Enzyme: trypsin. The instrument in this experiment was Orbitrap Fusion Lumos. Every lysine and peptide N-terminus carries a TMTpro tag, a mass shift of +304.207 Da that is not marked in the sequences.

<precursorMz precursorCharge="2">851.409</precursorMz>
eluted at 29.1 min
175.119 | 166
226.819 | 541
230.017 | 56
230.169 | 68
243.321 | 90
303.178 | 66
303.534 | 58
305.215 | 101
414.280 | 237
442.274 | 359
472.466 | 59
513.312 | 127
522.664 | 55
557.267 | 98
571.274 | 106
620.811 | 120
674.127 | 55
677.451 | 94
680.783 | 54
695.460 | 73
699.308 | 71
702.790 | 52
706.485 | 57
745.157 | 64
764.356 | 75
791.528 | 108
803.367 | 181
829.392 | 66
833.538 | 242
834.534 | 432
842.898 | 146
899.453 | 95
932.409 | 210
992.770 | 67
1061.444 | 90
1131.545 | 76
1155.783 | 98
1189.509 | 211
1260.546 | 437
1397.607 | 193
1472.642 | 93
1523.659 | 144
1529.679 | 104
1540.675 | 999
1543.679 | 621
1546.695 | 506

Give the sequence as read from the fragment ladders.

Precursor record: m/z 851.409 | charge 2+ | neutral mass 1700.803 Da.

y fragments, read from the C-terminus, starting with one water and one proton (19.018):
y1 175.119: +156.101 = R
y2 303.178: +128.059 = Q
y4 571.274: +268.096 = a gap that may be H + M (this step gives no order)
y6 803.367: +232.093 = a gap that may be M + T (this step gives no order)
y7 932.409: +129.042 = E
y8 1061.444: +129.035 = E
y9 1189.509: +128.065 = Q
y10 1260.546: +71.037 = A
Delta mass, final y ion to intact peptide (MH+): 441.26 = H with the terminal +304.21

b series, read from the N-terminus, starting from a proton (1.007):
b1 442.274: +441.267 = H with the terminal +304.21
b2 513.312: +71.038 = A
b? 899.453: +386.141 = an unassigned stretch
b? 1131.545: +232.092 = a gap that may be M + T (this step gives no order)

Together the steps give HAQEE[232.092][268.096]QR, with each open stretch written as its mass.

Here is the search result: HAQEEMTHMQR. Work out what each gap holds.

232.092 Da is MT, whose residues add up to 232.088.
268.096 Da is HM, whose residues add up to 268.099.
The whole peptide comes to 1700.805 Da, against 1700.803 measured.

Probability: 0.99
Fragment ions: y10 1260.546; b1 442.274; a1 414.280; y9 1189.509; y7 932.409; y6 803.367; y1 175.119; precursor-17^2 842.898; b2 513.312; y4 571.274; intact tag 305.215; b7-18^2 557.267; b5 899.453; y8 1061.444; b7 1131.545; b10^2 764.356; y2 303.178